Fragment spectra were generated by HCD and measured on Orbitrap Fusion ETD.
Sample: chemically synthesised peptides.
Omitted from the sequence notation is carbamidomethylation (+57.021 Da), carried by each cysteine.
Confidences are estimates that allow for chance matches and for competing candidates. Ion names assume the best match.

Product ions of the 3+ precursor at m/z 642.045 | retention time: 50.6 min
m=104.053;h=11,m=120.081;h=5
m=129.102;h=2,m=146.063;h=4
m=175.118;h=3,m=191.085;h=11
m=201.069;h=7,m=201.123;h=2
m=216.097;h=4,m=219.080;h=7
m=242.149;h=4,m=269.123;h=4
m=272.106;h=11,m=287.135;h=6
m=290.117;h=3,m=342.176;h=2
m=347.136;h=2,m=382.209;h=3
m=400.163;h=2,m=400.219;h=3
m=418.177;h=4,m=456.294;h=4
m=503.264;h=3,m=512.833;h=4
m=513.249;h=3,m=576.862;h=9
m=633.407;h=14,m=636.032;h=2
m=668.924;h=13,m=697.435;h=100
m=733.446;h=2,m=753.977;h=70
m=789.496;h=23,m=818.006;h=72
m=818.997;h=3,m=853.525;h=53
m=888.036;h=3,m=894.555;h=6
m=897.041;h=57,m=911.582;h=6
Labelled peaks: 697.435 y13²⁺ | 818.006 y16²⁺ | 753.977 y14²⁺ | 897.041 y18²⁺ | 853.525 y17²⁺ | 789.496 y15²⁺ | 633.407 y11²⁺ | 668.924 y12²⁺ | 191.085 a2 | 272.106 b3-H2O | 104.053 immonium M | 576.862 y10²⁺ | 201.069 b2-H2O | 219.080 b2 | 287.135 internal SAGA | 894.555 y8-NH3 | 911.582 y8 | 242.149 internal LQ | 456.294 y8²⁺ | 418.177 b5 | 216.097 internal SAG | 512.833 y9²⁺ | 888.036 y18-H2O²⁺ | 290.117 b3 | 175.118 y1 | 513.249 b6-H2O | 400.163 b5-H2O | 636.032 p-H2O³⁺ | 347.136 b4
Candidate peptides:
1. MSAGALGALQLPGVLTRLR [99%]
Elemental formula: C84H150N26O23S
Monoisotopic mass: 1923.1088 Da
Bond coverage: 12 of 18
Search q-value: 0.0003
Neutral mass: 1923.113 Da